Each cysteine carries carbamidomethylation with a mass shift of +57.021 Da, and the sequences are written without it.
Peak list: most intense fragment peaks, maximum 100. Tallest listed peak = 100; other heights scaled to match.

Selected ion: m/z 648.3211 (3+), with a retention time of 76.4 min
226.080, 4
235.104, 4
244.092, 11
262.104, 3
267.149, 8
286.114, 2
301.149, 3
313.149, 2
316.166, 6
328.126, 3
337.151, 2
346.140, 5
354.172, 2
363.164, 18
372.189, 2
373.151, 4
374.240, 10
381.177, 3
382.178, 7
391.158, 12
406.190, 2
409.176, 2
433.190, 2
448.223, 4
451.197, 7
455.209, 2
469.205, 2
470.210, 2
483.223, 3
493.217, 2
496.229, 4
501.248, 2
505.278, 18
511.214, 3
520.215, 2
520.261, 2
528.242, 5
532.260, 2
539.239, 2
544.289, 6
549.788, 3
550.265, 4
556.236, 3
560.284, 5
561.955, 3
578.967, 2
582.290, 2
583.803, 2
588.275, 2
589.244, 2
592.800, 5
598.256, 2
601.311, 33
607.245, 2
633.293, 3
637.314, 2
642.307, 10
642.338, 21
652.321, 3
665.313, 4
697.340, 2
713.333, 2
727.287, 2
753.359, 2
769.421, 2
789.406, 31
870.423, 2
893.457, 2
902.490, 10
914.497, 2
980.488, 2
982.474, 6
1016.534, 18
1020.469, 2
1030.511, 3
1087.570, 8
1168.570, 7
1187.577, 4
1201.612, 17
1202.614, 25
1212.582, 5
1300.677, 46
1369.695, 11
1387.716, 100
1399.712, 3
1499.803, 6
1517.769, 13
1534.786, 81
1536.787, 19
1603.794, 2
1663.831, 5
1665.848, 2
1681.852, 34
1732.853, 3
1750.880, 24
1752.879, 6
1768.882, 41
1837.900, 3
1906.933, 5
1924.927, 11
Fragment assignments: y3 +NLK 374.240 | y4 +M 505.278 | y5 +H 642.338 | y6 +F 789.406 | y7 +L 902.490 | y8 +N 1016.534 | y9 +A 1087.570 | y9²⁺ 544.289 | y10 +N 1201.612 | y10²⁺ 601.311 | y11 +V 1300.677 | y12 +S 1387.716 | y13 +F 1534.786 | y14 +F 1681.852 | y15 +S 1768.882 | b3 +SSS 262.104 | b4 +F 409.176 | b5 +F 556.236 | y10-NH3²⁺ 592.800 | y12-H2O 1369.695 | y13-NH3 1517.769 | y14-H2O 1663.831 | y15-H2O 1750.880 | y16-H2O 1837.900 | b3-H2O 244.092 | b4-H2O 391.158 | a4 381.177 | a5 528.242 | int. SVN 301.149 | int. SVNA 372.189 | int. SFF 382.178 | int. SSFF 469.205 | int. HMNL 496.229 | y10 iso1 1202.614
Call: SSSFFSVNANLFHMNLK
P(correct): 99%
Modifications: none
Formula: C88H131N23O25S
Theoretical neutral mass: 1941.9407 Da
Precursor error: +0.4 ppm
Intensity explained: 71%
Bonds covered: 13 of 16
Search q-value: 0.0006
Neutral mass: 1941.941 Da
Termini: one end was not made by the enzyme
Order not shown by the fragments: N15-K17

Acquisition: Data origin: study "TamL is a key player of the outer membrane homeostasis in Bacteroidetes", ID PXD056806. The sample material stems from Flavobacterium johnsoniae. The sample: medium: CYE medium. Digest: trypsin. The measurements were made on timsTOF Pro.